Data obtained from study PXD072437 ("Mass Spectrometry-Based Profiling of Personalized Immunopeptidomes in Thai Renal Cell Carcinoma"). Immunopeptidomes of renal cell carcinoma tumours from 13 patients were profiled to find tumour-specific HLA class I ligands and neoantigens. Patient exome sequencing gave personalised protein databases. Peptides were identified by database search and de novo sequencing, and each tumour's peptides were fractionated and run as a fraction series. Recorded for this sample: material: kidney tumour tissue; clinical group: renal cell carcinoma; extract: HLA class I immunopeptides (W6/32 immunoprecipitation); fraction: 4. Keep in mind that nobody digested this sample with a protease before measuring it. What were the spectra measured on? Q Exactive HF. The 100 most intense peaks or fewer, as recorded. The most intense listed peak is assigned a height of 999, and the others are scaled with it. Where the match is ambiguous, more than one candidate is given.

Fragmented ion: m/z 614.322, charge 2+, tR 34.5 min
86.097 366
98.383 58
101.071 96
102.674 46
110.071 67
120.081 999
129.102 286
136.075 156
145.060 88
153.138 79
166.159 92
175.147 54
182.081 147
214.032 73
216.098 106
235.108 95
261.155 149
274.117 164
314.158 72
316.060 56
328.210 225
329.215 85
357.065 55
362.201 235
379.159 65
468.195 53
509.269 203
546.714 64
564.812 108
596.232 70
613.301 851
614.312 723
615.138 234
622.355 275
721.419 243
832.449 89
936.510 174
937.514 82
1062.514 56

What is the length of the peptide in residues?
Number of residues: 11.

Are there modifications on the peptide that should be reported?
Nope.

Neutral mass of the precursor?
The m/z less the proton mass (1.00728), all multiplied by 2, is 1226.629 Da.

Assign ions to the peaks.
86.097 -> imm(L/I), 101.071 -> imm(Q), 120.081 -> imm(F), 129.102 -> y1-18, 145.060 -> b2, 216.098 -> internal SQ, 235.108 -> internal SF, 261.155 -> y2, 274.117 -> b3-18, 362.201 -> y3, 379.159 -> b4, 509.269 -> y4, 622.355 -> y5, 721.419 -> y6, 832.449 -> y7-17, 936.510 -> y8, 937.514 -> y8 isotope

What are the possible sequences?
GSFSQVIFTNK
Match probability: 99%

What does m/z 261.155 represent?
Peak at m/z 261.155, assigned y2: the last 2 residues (NK), charge 1+.